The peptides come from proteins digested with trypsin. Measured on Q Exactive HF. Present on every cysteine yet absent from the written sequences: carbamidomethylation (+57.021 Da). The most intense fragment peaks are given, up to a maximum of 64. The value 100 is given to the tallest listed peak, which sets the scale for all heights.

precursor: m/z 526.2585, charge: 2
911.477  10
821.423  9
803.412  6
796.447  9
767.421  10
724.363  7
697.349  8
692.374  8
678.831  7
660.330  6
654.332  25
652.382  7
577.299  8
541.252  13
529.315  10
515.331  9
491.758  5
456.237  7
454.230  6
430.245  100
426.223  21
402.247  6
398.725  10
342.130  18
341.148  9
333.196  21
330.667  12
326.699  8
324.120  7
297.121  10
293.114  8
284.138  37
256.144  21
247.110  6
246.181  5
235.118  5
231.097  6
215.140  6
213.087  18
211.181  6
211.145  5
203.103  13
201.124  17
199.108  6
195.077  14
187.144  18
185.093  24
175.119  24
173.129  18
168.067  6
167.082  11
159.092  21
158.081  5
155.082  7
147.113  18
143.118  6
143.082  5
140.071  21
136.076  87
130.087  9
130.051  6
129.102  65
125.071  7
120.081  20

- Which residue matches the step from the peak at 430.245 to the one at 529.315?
  The spacing of 99.070 matches valine (V), whose residue mass is 99.068.

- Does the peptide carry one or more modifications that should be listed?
  No modifications to list.

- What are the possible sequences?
  ETEYVPWK
Confidence in the match: 0.99
Close rivals: none in contention

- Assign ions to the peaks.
  y3 = 430.245, imm Y = 136.076, y1-H2O = 129.102, imm W = 159.092, y2 = 333.196, b2-H2O = 213.087, b3-H2O = 342.130, y1 = 147.113, a2 = 203.103, y4 = 529.315, y1-NH3 = 130.087, y6 = 821.423, y5 = 692.374, y6-H2O = 803.412, b2 = 231.097
Probably co-isolated: DLKPENLLLDHNR (3+), giving y1 = 175.119, y3 = 426.223, y4 = 541.252, y5 = 654.332, b6 = 697.349, y6 = 767.421